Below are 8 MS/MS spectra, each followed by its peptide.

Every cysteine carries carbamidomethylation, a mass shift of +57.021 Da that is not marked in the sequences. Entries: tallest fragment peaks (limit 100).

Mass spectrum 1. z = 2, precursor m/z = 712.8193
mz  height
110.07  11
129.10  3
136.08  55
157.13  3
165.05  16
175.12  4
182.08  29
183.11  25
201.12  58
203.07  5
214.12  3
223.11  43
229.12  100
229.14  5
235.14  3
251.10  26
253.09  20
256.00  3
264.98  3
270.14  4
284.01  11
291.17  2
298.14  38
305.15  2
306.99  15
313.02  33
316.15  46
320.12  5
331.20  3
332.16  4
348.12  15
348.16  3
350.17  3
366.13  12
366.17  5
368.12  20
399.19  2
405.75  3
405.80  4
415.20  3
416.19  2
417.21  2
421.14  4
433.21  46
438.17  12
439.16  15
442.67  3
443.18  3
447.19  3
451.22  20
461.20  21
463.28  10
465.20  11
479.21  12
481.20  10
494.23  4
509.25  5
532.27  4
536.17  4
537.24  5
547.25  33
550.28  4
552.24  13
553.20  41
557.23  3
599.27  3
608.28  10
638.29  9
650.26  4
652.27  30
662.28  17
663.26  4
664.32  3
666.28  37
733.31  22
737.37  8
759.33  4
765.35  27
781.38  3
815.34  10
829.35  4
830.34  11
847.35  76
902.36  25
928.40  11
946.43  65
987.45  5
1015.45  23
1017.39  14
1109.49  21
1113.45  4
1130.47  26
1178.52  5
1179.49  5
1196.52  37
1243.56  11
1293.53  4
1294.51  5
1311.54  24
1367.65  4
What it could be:
1) LDSYVNADHDLY (prob. 0.99)
Neutral mass: 1423.624 Da
Assignments: 229.12: b2, 847.35: y7, 946.43: y8, 201.12: a2, 136.08: imm. Y, 316.15: b3, 223.11: SY-CO internal, 298.14: b3-H2O, 1196.52: y10, 547.25: y4, 182.08: y1, 251.10: SY internal, 1130.47: b10, 1311.54: y11, 1015.45: b9, 733.31: y6, 461.20: b4-H2O, 1109.49: y9, 253.09: DH internal, 368.12: DHD internal, 451.22: a4, 662.28: y5, 348.12: DSY-H2O internal, 439.16: ADHD internal, 366.13: DSY internal, 479.21: b4, 438.17: NADH internal, 465.20: y8-NH3++, 928.40: y8-H2O, 1243.56: b11, 830.34: y7-NH3, 110.07: imm. H, 481.20: DHDL internal, 987.45: a9, 1179.49: y10-NH3, 1178.52: y10-H2O, 1294.51: y11-NH3, 366.17: HDL internal, 203.07: DS internal, 332.16: SYV-H2O internal, 1113.45: b10-NH3, 1293.53: y11-H2O, 829.35: y7-H2O, 557.23: b10-NH3++, 350.17: SYV internal, 214.12: VN internal

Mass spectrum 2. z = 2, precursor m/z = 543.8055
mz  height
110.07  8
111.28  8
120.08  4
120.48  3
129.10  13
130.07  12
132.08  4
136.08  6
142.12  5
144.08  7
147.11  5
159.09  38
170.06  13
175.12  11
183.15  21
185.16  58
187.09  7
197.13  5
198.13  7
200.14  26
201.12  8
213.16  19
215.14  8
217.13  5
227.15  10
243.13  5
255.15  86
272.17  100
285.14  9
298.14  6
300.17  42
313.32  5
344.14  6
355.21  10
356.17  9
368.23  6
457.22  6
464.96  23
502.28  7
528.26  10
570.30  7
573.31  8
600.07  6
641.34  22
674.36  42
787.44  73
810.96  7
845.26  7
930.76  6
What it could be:
1) WLITAFHAK (prob. 0.99)
Neutral mass: 1085.596 Da
Assignments: 272.17: a2, 787.44: y7, 300.17: b2, 674.36: y6, 159.09: imm. W, 129.10: y1-H2O, 355.21: y3, 285.14: FH internal, 356.17: AFH internal, 110.07: imm. H, 573.31: y5, 201.12: y2-NH3, 215.14: IT internal, 502.28: y4, 457.22: TAFH internal, 197.13: IT-H2O internal, 147.11: y1, 120.08: imm. F

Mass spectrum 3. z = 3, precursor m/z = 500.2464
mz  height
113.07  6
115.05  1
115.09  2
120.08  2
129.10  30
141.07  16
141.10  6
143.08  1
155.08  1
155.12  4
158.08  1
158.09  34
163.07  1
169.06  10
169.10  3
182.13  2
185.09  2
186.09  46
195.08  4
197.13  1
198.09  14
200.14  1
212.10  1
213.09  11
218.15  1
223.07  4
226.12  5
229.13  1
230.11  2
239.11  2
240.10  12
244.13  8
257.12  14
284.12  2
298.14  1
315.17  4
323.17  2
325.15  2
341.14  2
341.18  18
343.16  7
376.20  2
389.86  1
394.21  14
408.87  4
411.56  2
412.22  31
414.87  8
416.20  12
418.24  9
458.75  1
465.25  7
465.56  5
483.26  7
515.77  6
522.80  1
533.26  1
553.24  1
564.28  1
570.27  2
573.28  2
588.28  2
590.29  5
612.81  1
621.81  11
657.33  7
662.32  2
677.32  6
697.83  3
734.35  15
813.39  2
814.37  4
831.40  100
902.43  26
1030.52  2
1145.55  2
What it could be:
1) NAAPDKAPGSGDRVSG (prob. 0.99)
Neutral mass: 1497.717 Da
Assignments: 831.40: y9, 186.09: b2, 158.09: a2, 412.22: APDK internal, 902.43: y10, 341.18: PDK internal, 734.35: y8, 257.12: b3, 240.10: b3-NH3, 416.20: y9++, 621.81: y13++, 213.09: PD internal, 169.06: b2-NH3, 418.24: y4, 414.87: y13+++, 244.13: y3-H2O, 657.33: y14++, 515.77: y11++, 677.32: y7, 141.10: AP-CO internal, 590.29: y6, 226.12: APG internal, 315.17: DKA internal, 814.37: y9-NH3, 169.10: AP internal, 239.11: b3-H2O, 573.28: y12++, 1145.55: y12, 813.39: y9-H2O, 185.09: PD-CO internal, 1030.52: y11, 284.12: APD internal, 115.09: AA-CO internal, 612.81: y13-H2O++, 200.14: KA internal, 533.26: y5, 163.07: y2, 564.28: y12-H2O++, 143.08: AA internal, 229.13: a3, 155.08: PG internal

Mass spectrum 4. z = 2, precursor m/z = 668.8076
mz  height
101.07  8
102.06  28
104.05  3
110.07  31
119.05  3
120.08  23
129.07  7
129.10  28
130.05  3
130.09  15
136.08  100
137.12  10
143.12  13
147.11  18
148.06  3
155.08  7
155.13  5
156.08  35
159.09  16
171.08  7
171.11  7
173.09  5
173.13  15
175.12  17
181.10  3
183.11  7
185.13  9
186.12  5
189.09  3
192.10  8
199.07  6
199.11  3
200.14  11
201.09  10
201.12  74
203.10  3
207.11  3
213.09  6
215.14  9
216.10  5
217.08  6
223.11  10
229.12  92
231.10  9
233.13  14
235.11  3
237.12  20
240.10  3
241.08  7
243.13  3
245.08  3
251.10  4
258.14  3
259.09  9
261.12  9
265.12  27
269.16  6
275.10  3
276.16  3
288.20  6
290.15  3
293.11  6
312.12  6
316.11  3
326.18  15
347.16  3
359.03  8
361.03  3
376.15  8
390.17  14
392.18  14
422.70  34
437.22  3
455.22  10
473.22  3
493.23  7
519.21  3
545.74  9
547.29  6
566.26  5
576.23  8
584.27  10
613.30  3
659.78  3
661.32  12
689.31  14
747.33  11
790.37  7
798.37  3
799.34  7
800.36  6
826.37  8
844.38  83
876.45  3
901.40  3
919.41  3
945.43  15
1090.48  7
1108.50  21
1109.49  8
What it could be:
1) VEYTPYEEGLH (prob. 0.99)
Neutral mass: 1335.601 Da
Assignments: 136.08: imm. Y, 229.12: b2, 844.38: y7, 201.12: a2, 156.08: y1, 422.70: y7++, 110.07: imm. H, 102.06: imm. E, 265.12: YT internal, 1108.50: y9, 237.12: YT-CO internal, 945.43: y8, 326.18: y3, 390.17: PYE internal, 689.31: PYEEGL internal, 392.18: b3, 233.13: PY-CO internal, 143.12: GL-CO internal, 747.33: y6, 584.27: y5, 455.22: y4, 261.12: PY internal, 231.10: EE-CO internal, 259.09: EE internal, 545.74: y9-H2O++, 576.23: PYEEG internal, 826.37: y7-H2O, 241.08: EE-H2O internal, 171.11: GL internal, 493.23: b4, 293.11: EY internal, 269.16: y2, 566.26: y5-H2O, 437.22: y4-H2O, 275.10: EY-H2O internal, 473.22: y8++, 316.11: EEG internal, 199.11: TP internal, 181.10: TP-H2O internal, 519.21: PYEE internal

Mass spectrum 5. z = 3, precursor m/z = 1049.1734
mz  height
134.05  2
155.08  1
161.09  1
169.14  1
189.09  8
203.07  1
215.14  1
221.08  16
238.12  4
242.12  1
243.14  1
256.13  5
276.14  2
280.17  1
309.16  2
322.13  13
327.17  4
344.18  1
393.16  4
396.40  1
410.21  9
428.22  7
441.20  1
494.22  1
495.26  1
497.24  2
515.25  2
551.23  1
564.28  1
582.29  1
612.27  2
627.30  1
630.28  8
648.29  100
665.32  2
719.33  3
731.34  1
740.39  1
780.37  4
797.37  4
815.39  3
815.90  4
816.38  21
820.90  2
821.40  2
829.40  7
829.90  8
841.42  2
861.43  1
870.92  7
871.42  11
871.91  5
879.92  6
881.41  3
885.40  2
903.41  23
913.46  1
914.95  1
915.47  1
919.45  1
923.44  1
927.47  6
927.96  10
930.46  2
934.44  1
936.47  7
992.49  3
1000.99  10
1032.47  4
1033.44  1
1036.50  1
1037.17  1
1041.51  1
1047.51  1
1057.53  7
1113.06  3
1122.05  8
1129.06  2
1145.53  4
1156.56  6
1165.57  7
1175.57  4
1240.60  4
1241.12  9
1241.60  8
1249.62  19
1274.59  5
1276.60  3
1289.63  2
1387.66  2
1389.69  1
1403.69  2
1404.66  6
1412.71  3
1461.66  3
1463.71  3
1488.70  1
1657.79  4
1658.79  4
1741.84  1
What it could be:
1) FGAYMQVHIQNDGPVTIELESPAPGTATSD (prob. 0.99)
Neutral mass: 3144.498 Da
Assignments: 648.29: y7, 903.41: y10, 816.38: y9, 1249.62: b23++, 221.08: y2, 322.13: y3, 871.42: b16-NH3++, 927.96: b17-NH3++, 1000.99: b18++, 1241.12: b23-NH3++, 829.90: b15++ isotope, 189.09: TS internal, 630.28: y7-H2O, 1122.05: b20++, 870.92: b16-H2O++, 829.40: b15++, 428.22: PGTAT internal, 1165.57: b21++, 936.47: b17++, 1057.53: b19++, 927.47: b17-H2O++, 1156.56: b21-H2O++, 1404.66: b12, 879.92: b16++, 256.13: SPA internal, 1274.59: y13, 1240.60: b23-H2O++, 238.12: SPA-H2O internal, 1175.57: b10, 1658.79: b15 isotope, 327.17: APGT internal, 1032.47: y11, 393.16: y4, 1145.53: y12, 1657.79: b15, 797.37: b7, 719.33: y8, 1113.06: b20-H2O++, 1412.71: b27++, 992.49: b18-NH3++, 1461.66: b13, 515.25: b9-H2O++, 821.40: b15-NH3++ isotope, 1289.63: b11, 1387.66: y14, 885.40: y10-H2O, 134.05: y1, 276.14: b3, 1403.69: b27-H2O++, 820.90: b15-NH3++, 1047.51: b9, 155.08: GP internal, 1488.70: y15, 934.44: b8, 243.14: IE internal, 161.09: TS-CO internal, 731.34: b13++, 215.14: TI internal, 1741.84: y18, 551.23: y6, 495.26: PAPGTA internal, 344.18: TIE internal, 203.07: y2-H2O, 494.22: y5

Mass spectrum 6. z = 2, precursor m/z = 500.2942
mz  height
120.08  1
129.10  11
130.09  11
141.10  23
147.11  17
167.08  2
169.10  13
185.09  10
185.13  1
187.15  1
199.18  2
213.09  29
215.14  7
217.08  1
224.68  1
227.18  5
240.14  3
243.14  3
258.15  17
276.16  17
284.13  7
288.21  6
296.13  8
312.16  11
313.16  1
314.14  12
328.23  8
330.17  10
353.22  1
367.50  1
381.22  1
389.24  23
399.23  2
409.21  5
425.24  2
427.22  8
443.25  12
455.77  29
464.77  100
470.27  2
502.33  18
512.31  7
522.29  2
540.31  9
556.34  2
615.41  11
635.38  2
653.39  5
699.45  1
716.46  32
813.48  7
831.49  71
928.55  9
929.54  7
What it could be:
1) APDTLLLEK (prob. 0.99)
Neutral mass: 998.574 Da
Assignments: 464.77: y8++, 831.49: y7, 716.46: y6, 455.77: y8-H2O++, 213.09: PD internal, 141.10: a2, 389.24: y3, 502.33: y4, 276.16: y2, 258.15: y2-H2O, 147.11: y1, 169.10: b2, 443.25: DTLL internal, 314.14: PDT internal, 615.41: y5, 129.10: y1-H2O, 312.16: DTL-H2O internal, 130.09: y1-NH3, 185.09: PD-CO internal, 330.17: DTL internal, 540.31: PDTLL internal, 328.23: TLL internal, 296.13: PDT-H2O internal, 427.22: PDTL internal, 215.14: TL internal, 284.13: b3, 813.48: y7-H2O, 653.39: PDTLLL internal, 227.18: LL internal, 243.14: LE internal, 199.18: LL-CO internal, 217.08: DT internal, 187.15: TL-CO internal

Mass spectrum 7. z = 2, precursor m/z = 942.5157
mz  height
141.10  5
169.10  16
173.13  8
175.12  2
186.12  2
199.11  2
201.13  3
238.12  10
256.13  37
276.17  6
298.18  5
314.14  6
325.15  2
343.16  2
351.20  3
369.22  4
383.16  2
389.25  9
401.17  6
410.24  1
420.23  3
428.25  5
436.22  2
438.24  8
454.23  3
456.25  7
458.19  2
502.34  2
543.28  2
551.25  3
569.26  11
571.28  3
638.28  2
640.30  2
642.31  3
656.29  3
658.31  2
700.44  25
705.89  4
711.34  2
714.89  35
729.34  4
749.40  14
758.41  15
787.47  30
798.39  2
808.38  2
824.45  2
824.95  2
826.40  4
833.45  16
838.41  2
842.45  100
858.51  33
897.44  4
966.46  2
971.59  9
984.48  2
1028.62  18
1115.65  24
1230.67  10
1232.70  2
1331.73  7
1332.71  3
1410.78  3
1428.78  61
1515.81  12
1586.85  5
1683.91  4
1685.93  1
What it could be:
1) SLPASPTDSGLASPTIITR (prob. 0.99)
Neutral mass: 1883.017 Da
Assignments: 842.45: y17++, 1428.78: y14, 256.13: PAS internal, 714.89: y14++, 858.51: y8, 787.47: y7, 700.44: y6, 1115.65: y11, 1028.62: y10, 833.45: y17-H2O++, 169.10: PA internal, 758.41: y15++, 749.40: y15-H2O++, 1515.81: y15, 569.26: PASPTD internal, 1230.67: y12, 238.12: PAS-H2O internal, 389.25: y3, 971.59: y9, 173.13: a2, 438.24: b5-H2O, 456.25: b5, 1331.73: y13, 314.14: PTD internal, 401.17: SPTD internal, 276.17: y2, 298.18: b3, 428.25: a5, 1586.85: y16, 141.10: PA-CO internal, 705.89: y14-H2O++, 369.22: b4, 1683.91: y17, 351.20: b4-H2O, 201.13: b2, 454.23: PASPT internal, 571.28: PTDSGL internal, 1410.78: y14-H2O, 175.12: y1, 458.19: PTDSG internal, 502.34: y4, 199.11: PT internal

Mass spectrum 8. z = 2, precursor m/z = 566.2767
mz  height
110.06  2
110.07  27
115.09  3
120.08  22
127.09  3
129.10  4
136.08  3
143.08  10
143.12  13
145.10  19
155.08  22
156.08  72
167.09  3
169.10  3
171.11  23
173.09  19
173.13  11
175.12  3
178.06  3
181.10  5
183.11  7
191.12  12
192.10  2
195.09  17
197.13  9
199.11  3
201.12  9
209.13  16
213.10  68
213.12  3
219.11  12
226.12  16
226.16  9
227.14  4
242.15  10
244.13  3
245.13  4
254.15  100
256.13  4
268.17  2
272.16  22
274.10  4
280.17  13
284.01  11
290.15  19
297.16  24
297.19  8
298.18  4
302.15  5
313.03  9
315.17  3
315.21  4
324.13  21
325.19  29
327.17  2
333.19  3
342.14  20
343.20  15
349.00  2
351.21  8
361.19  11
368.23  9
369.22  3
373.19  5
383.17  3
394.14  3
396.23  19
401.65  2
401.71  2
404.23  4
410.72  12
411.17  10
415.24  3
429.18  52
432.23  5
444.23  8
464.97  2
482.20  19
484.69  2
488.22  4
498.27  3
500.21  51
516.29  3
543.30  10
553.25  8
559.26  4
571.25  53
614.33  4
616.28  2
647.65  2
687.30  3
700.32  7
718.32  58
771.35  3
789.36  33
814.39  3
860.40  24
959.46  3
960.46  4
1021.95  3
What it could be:
1) ATVAAFAASEGH (prob. 0.99)
Neutral mass: 1130.539 Da
Assignments: 254.15: b3-H2O, 156.08: y1, 213.10: y2, 718.32: y7, 571.25: y6, 429.18: y4, 500.21: y5, 789.36: y8, 325.19: b4-H2O, 110.07: imm. H, 860.40: y9, 171.11: VA internal, 155.08: b2-H2O, 120.08: imm. F, 272.16: b3, 324.13: y3-H2O, 342.14: y3, 145.10: a2, 173.09: b2, 290.15: AAF internal, 396.23: b5-H2O, 482.20: y5-H2O, 195.09: y2-H2O, 343.20: b4, 143.12: VA-CO internal, 219.11: AF internal, 191.12: AF-CO internal, 173.13: TV-CO internal, 361.19: AAFA internal, 242.15: VAA internal, 411.17: y4-H2O, 143.08: AA internal, 543.30: b6-H2O, 201.12: TV internal, 553.25: y6-H2O, 183.11: TV-H2O internal, 315.21: a4, 274.10: SEG internal, 614.33: b7-H2O, 960.46: y10 isotope, 959.46: y10, 115.09: AA-CO internal

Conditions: Sample source (organism): Homo sapiens. Fragmentation was done with HCD.